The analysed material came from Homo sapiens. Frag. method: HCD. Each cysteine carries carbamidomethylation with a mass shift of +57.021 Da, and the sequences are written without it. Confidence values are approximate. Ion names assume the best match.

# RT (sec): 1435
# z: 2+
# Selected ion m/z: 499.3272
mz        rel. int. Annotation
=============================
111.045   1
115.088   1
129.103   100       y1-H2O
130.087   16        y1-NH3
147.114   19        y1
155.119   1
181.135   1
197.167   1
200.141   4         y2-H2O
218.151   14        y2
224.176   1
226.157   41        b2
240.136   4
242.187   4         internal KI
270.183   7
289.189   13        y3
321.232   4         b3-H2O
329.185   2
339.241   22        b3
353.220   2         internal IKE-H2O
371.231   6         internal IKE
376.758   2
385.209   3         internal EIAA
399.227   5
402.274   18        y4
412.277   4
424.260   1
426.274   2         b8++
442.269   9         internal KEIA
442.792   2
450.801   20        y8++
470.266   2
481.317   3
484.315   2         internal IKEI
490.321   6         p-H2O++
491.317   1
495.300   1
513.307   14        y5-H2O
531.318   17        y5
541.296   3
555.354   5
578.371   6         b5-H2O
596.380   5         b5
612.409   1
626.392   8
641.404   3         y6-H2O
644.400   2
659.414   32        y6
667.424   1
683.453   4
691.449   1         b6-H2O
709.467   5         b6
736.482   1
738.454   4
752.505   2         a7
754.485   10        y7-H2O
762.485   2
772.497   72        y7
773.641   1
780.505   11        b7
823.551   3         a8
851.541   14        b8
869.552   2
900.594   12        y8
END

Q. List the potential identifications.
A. PKIKEIAAK
Probability correct: 0.99

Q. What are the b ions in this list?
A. b2, b3, b5, b6, b7 and b8.

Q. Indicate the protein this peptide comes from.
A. Aldo-keto reductase family 1 member B10 (AKR1B10, O60218), residues 232 to 240; the same sequence is also encoded elsewhere (other genes: 1).